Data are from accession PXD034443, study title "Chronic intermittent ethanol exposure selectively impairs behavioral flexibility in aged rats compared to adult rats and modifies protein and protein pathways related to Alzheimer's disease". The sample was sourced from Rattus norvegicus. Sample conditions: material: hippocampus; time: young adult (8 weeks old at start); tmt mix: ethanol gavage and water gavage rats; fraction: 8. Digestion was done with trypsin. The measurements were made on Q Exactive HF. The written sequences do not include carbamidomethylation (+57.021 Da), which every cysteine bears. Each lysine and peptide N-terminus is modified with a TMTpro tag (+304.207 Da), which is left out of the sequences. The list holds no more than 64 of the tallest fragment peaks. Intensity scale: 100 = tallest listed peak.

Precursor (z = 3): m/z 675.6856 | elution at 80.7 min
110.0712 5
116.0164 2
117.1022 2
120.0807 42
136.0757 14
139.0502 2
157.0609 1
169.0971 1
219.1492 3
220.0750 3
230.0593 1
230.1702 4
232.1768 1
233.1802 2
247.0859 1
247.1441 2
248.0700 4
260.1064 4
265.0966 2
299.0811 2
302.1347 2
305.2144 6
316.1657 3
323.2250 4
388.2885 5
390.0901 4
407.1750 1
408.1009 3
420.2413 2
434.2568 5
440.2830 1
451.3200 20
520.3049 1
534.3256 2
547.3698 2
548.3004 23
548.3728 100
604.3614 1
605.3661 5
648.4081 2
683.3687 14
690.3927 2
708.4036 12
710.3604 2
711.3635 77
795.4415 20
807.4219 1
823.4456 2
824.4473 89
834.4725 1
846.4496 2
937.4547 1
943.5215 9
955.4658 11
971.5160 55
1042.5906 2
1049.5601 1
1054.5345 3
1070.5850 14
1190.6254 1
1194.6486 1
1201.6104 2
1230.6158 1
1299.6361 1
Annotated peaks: 120.0807 imm F, 136.0757 imm Y, 219.1492 int FV-CO, 220.0750 int CS-CO, 230.0593 int CS-H2O, 247.1441 int FV, 248.0700 int CS, 260.1064 int VC, 305.2144 intact tag, 390.0901 int CSC-H2O, 407.1750 int FVC, 408.1009 int CSC, 434.2568 b1, 451.3200 y1, 520.3049 a2, 548.3004 b2, 548.3728 y2, 683.3687 a3, 690.3927 y3-H2O, 708.4036 y3, 711.3635 b3, 795.4415 y4, 807.4219 b4-NH3, 824.4473 b4, 937.4547 y5-H2O, 943.5215 a5, 955.4658 y5, 971.5160 b5, 1042.5906 a6, 1054.5345 y6, 1070.5850 b6, 1201.6104 y7, 1230.6158 b7, 1299.6361 b8-H2O
Ranking: {"ENYLFVCSCPK": "99%"}
PTMs: only the fixed ones
Chemical formula: C78[13C]14H143N17[15N]4O25S2
Theoretical neutral mass: 2024.0357 Da
Precursor mass error: -0.3 ppm
Intensity explained: 89%
Cleavages seen: 10 of 10
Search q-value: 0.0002
Species: Rattus norvegicus
Observed mass: 2024.035 Da
Order not shown by the fragments: none